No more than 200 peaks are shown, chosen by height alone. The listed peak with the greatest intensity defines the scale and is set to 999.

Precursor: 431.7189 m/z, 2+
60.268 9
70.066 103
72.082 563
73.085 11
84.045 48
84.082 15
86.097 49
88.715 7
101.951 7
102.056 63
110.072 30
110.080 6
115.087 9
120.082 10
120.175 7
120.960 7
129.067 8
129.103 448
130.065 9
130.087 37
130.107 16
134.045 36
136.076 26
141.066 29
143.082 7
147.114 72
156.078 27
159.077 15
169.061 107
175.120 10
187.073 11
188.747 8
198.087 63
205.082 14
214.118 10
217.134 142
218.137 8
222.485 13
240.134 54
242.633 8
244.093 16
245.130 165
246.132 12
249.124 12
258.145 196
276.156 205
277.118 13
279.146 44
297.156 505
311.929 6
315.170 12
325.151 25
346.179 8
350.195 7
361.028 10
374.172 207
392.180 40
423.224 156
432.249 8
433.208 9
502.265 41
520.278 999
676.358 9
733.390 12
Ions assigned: 70.066 (imm P), 72.082 (imm V), 73.085 (imm V isotope), 84.045 (imm E-H2O), 84.082 (imm K-NH3), 102.056 (a(1)), 120.082 (imm F), 129.103 (y(1)-H2O), 130.087 (y(1)-NH3), 130.107 (y(1)-H2O isotope), 147.114 (y(1)), 159.077 (a(2)), 169.061 (b(2)-H2O), 187.073 (b(2)), 214.118 (internal-GGV), 217.134 (internal-PF-CO), 218.137 (internal-PF-CO isotope), 244.093 (b(3)), 245.130 (internal-PF), 246.132 (internal-PF isotope), 249.124 (internal-FE-CO), 258.145 (y(2)-H2O), 276.156 (y(2)), 277.118 (internal-FE), 325.151 (b(4)-H2O), 374.172 (internal-PFE), 423.224 (y(3)), 502.265 (y(4)-H2O), 520.278 (y(4)), 733.390 (y(7))
Peptide: EGGVPFEK - high
Modifications: none; Mass error: +0.0 ppm; Matched intensity: 77%; From protein: lysine--tRNA ligase (SMACR_01083, A0A8S8ZWU0); Position in protein: 174-181; Neutral mass: 861.423 Da; Residues whose order the peaks leave open: none

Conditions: The biological source of the sample is Sordaria macrospora. Sample conditions: material: mycelium; medium: Sordaria Westergaard's medium with 50 nM biotin and 40 mg/L arginine; time: 4 days growth; treatment: biotin boost 10 µM, 30 min; extract: biotin affinity purification (Strep-Tactin). Proteins were subjected to digestion with trypsin. The peptides were measured on Q Exactive HF. These are deconvoluted peaks, so an ion of higher charge, the precursor included, can appear at its 1+ m/z.